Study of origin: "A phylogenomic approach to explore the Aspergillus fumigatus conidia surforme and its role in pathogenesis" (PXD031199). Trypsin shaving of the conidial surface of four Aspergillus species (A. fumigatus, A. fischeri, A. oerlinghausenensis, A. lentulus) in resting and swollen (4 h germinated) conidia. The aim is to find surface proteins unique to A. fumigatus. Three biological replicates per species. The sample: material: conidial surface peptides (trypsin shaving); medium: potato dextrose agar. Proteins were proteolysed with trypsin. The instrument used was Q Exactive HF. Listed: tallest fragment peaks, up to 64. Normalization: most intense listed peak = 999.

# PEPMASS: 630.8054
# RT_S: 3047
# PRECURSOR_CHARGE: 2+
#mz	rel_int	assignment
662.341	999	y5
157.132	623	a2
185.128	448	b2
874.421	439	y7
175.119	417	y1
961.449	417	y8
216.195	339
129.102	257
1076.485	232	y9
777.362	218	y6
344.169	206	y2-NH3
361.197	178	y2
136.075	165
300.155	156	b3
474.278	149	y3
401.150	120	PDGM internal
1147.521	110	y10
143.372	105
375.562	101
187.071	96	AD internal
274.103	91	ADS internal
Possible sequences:
- IADSPDGMIWR (confidence 99%)
Molecular formula: C55H85N15O17S
Mass error: -0.5 ppm
Matched intensity: 84%
Bonds covered: 9 of 10
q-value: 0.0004
Specificity: one end was not made by the enzyme
Residues the ladder does not order: G7-M8